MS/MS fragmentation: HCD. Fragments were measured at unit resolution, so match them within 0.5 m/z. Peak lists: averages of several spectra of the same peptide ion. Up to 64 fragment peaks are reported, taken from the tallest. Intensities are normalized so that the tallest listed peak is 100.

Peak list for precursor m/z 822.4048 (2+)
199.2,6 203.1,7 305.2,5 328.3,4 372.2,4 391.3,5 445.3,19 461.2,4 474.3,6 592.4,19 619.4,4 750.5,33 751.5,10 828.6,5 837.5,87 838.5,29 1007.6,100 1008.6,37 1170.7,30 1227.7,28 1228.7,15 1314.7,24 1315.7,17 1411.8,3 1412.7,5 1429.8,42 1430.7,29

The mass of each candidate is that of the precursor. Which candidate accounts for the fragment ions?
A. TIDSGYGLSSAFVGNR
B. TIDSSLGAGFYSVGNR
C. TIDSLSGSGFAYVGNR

A
In terms of matched b and y ions, the counts are 10 for A, 4 for B and 4 for C.

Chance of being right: 0.99
Peaks accounted for:
1007.6: y10
837.5: y8
1429.8: y14
1008.6: y10 13C
750.5: y7
1170.7: y11
838.5: y8 13C
1430.7: y14 13C
1227.7: y12
1314.7: y13
592.4: y5
445.3: y4
1315.7: y13 13C
1228.7: y12 13C
751.5: y7 13C
474.3: b5
1412.7: y14-NH3
619.4: b6-H2O
328.3: y3-H2O
1411.8: y14-H2O